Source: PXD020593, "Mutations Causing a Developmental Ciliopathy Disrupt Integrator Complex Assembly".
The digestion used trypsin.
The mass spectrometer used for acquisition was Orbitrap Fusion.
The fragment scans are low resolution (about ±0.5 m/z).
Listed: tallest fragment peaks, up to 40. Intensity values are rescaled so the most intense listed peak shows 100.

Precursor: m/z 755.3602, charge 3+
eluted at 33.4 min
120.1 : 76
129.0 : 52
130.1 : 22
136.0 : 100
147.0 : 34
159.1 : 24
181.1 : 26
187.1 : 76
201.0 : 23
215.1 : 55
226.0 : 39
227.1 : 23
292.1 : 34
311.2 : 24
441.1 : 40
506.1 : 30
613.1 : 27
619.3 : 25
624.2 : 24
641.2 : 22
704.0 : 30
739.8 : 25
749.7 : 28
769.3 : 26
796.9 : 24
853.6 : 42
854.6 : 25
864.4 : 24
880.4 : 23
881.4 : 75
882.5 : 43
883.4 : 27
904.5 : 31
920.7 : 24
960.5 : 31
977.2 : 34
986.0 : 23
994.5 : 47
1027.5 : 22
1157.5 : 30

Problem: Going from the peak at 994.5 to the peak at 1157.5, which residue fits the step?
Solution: Taking the difference yields 163.0, in agreement with tyrosine (Y), residue mass 163.1.

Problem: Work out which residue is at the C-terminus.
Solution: Lysine (K)

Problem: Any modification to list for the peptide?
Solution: No modifications to list.

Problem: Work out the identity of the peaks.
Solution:
| m/z | ion |
|---|---|
| 120.1 | immonium F |
| 129.0 | y(1)-H2O |
| 136.0 | immonium Y |
| 147.0 | y(1) |
| 292.1 | b(2) |
| 506.1 | y(4) |
| 619.3 | y(5) |
| 624.2 | b(5)-NH3 |
| 641.2 | b(5) |
| 739.8 | y(12)-NH3++ or y(12)-H2O++ |
| 769.3 | b(6) |
| 880.4 | y(7) |
| 994.5 | y(8) |
| 1157.5 | y(9) |

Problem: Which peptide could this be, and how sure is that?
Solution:
1. YQYADQPQIYNNFLDIMK [0.99]

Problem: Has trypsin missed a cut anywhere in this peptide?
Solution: There are none.

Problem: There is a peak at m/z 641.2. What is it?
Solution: The annotation at m/z 641.2 is b(5), which stands for the first 5 residues (YQYAD), charge 1+.

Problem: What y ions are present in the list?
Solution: y1, y4, y5, y7, y8 and y9.